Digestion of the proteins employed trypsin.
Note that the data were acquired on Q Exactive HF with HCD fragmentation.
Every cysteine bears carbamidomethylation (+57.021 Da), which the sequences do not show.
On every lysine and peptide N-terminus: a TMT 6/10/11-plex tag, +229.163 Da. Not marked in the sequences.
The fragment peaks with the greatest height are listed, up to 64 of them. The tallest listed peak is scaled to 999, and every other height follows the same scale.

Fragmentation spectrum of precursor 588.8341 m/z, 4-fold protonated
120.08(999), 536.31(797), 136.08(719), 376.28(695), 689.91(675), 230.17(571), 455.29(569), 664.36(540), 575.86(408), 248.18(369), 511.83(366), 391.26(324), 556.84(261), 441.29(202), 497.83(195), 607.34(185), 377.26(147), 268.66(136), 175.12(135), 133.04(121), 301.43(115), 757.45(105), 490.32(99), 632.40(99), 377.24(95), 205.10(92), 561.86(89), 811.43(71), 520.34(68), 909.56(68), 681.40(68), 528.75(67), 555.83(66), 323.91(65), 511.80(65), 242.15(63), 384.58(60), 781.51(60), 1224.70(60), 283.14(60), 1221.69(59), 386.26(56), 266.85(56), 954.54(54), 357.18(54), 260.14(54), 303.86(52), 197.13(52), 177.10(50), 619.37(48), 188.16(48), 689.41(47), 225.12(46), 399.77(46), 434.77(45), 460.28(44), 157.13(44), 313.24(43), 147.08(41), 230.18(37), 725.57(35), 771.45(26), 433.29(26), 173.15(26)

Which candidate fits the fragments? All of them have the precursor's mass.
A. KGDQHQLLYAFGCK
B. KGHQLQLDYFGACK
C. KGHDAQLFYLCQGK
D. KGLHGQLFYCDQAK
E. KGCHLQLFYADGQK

The peptide is KGHQLQLDYFGACK (B).

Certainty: 0.99
Peak assignments: 120.08 (Imm-F) | 133.04 (Imm-C(cam)) | 136.08 (Imm-Y) | 177.10 (internal-FG-CO) | 205.10 (internal-FG) | 230.17 (intact tag) | 242.15 (internal-QL) | 260.14 (y(2)-NH3++) | 268.66 (y(2)++) | 303.86 (b(4)+++) | 357.18 (internal-QLD) | 376.28 (y(1)) | 391.26 (b(3)++) | 455.29 (b(4)++) | 460.28 (b(8)+++) | 511.83 (b(5)++) | 536.31 (y(2)) | 575.86 (b(6)++) | 607.34 (y(3)) | 632.40 (b(7)++) | 664.36 (y(4)) | 681.40 (b(8)-NH3++) | 689.91 (b(8)++) | 771.45 (b(9)++) | 781.51 (b(3)) | 811.43 (y(5)) | 909.56 (b(4))